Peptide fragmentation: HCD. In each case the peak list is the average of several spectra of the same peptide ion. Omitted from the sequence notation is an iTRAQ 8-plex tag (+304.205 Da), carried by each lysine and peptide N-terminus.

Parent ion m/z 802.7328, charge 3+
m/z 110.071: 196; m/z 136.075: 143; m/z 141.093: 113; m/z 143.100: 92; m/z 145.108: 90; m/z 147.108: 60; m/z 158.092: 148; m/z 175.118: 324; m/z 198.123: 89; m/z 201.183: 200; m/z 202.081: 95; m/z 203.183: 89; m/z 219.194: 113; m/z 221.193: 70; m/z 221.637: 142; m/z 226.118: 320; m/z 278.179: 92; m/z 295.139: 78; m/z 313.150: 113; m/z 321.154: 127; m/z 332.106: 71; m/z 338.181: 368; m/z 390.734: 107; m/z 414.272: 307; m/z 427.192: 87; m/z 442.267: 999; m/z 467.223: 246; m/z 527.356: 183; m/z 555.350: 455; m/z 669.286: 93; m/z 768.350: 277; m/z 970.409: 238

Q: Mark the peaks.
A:
m/z 175.12: y1
m/z 338.18: y2
m/z 467.22: y3
m/z 669.29: y5
m/z 768.35: y6
m/z 970.41: y8
m/z 442.27: b1
m/z 221.64: b1^2
m/z 555.35: b2
m/z 278.18: b2^2
m/z 390.73: b4^2
m/z 158.09: y1-17
m/z 321.15: y2-17
m/z 414.27: a1
m/z 527.36: a2
m/z 198.12: internal-PQ-28
m/z 202.08: internal-SN
m/z 226.12: internal-PQ
m/z 295.14: internal-PQS-18
m/z 313.15: internal-PQS
m/z 332.11: internal-SDE
m/z 427.19: internal-PQSN
m/z 110.07: immonium H
m/z 136.08: immonium Y

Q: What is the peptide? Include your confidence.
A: HLPQSNLNDISDVSDEYR - 99%

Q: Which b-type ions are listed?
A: b1, b2 and b4.

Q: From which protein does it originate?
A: 1-aminocyclopropane-1-carboxylate oxidase 2 (ACO2, Q41931), residues 97 to 114.